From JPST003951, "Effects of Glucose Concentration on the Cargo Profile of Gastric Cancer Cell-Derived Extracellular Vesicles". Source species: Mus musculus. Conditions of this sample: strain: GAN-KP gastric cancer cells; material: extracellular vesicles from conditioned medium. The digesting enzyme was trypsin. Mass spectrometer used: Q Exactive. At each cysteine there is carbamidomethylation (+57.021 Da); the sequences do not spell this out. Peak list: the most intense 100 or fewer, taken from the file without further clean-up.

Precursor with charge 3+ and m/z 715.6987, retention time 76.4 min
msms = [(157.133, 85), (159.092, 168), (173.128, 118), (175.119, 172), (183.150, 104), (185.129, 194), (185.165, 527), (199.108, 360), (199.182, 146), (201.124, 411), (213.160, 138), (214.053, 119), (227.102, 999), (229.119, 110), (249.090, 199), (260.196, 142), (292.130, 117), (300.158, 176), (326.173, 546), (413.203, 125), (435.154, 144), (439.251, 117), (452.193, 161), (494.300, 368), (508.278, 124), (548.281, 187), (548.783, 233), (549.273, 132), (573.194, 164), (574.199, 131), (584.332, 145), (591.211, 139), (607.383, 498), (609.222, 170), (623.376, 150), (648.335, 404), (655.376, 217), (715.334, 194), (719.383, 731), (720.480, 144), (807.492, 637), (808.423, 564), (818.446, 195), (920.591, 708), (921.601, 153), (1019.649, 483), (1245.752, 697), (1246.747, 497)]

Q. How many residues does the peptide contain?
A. Length: 19 residues.

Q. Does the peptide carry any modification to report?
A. Yes; oxidation on M2.

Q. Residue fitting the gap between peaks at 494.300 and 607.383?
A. Between the peaks lies a gap of 113.083, matching leucine or isoleucine (L/I), for which the residue mass is 113.084.

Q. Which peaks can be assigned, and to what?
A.
* 260.20 = y2
* 494.30 = y4
* 607.38 = y5
* 720.48 = y6
* 807.49 = y7
* 920.59 = y8
* 1019.65 = y9
* 1245.75 = y11
* 623.38 = y11^2+
* 249.09 = b2
* 435.15 = b4
* 609.22 = b6
* 591.21 = b6-18
* 292.13 = a3
* 326.17 = PEV internal
* 921.60 = y8 13C
* 1246.75 = y11 13C

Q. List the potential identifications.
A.
- TM(+15.99)ADSSYQPEVISILSFLK: 0.99

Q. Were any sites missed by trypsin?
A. It has none.

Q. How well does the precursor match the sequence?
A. A theoretical m/z of 715.6977 puts the error at +1.5 ppm.

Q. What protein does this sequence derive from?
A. Fermitin family homolog 1 (Fermt1, P59113), residues 476 to 494.

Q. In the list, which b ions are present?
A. b2, b4 and b6.